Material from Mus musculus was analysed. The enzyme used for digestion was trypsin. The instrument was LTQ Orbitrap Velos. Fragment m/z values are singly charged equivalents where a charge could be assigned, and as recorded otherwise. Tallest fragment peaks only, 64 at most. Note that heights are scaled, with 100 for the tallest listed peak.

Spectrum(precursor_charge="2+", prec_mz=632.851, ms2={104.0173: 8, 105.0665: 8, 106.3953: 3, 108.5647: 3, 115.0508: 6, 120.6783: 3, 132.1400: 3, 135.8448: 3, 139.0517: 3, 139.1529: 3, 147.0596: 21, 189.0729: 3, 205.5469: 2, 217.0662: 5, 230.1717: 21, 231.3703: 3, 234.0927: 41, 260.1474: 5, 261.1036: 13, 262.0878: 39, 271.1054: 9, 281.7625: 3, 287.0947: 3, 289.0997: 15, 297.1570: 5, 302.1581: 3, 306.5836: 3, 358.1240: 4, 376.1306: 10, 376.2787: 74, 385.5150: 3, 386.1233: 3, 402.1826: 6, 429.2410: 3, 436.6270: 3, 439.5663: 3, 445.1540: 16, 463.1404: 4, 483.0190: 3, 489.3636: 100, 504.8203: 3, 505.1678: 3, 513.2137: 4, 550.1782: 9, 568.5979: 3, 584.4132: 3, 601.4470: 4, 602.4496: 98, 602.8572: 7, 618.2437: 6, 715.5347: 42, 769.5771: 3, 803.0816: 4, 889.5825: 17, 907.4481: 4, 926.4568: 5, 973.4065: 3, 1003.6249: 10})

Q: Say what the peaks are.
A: 376.2787 -> y1; 489.3636 -> y2; 602.4496 -> y3; 715.5347 -> y4; 889.5825 -> y5; 1003.6249 -> y6; 262.0878 -> b2; 376.1306 -> b3; 550.1782 -> b4; 358.1240 -> b3-H2O; 234.0927 -> a2; 261.1036 -> int. C(pam)N-CO; 289.0997 -> int. C(pam)N; 402.1826 -> int. NC(pam)L; 230.1717 -> intact tag

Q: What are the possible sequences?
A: SC(pam)NC(pam)LLLK(tmt)
Match confidence: near certain, 99%
Close rivals: none in contention